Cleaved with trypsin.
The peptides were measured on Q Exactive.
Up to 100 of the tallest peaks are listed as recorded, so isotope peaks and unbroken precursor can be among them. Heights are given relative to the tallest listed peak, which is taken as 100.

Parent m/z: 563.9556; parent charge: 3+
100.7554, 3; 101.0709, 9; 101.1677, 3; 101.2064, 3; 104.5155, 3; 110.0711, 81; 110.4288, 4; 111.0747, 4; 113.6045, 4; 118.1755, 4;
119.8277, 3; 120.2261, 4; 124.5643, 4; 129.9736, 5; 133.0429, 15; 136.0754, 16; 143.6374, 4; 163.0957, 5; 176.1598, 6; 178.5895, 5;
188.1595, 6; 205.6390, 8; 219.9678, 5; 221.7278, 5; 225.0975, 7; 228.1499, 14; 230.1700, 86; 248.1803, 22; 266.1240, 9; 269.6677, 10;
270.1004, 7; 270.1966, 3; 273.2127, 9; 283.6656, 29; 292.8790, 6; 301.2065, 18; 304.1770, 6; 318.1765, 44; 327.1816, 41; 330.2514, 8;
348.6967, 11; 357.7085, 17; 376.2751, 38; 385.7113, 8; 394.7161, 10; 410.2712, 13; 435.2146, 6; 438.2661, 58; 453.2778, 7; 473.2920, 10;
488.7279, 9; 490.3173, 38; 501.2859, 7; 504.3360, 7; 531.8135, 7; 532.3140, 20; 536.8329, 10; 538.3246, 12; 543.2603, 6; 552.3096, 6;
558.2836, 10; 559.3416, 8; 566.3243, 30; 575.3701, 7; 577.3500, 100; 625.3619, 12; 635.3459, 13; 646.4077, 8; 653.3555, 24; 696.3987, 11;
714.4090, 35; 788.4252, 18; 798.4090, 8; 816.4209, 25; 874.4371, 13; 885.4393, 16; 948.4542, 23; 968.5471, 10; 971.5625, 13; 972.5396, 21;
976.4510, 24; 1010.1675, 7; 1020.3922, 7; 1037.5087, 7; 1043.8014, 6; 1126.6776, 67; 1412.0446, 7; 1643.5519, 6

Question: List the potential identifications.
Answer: [TMT6plex]-AHQSYC[Carbamidomethyl]HSNK[TMT6plex], high

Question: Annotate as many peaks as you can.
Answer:
mz,ion
101.0709,Q immonium
110.0711,H immonium
111.0747,H immonium 13C
133.0429,C(cam) immonium
136.0754,Y immonium
225.0975,internal HS
230.1700,tag ion
266.1240,internal HQ
273.2127,a1+
283.6656,b3++
301.2065,b1+
318.1765,b4-H2O++
327.1816,b4++
357.7085,y4++
376.2751,y1+
410.2712,a2+
438.2661,b2+
473.2920,y2-NH3+
488.7279,b6++
490.3173,y2+
538.3246,a3+
558.2836,p-NH3+++
559.3416,y3-H2O+
566.3243,b3+
577.3500,y3+
625.3619,a4+
635.3459,b4-H2O+
653.3555,b4+
696.3987,y4-H2O+
714.4090,y4+
788.4252,a5+
798.4090,b5-H2O+
816.4209,b5+
874.4371,y5+
948.4542,a6+
976.4510,b6+
1037.5087,y6+

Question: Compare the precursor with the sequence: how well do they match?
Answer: Compared with the calculated m/z (563.9559), the error amounts to -0.5 ppm.

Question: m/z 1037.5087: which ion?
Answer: Ion: y6+. m/z: 1037.5087. Corresponds to the last 6 residues (YCHSNK), charge 1+.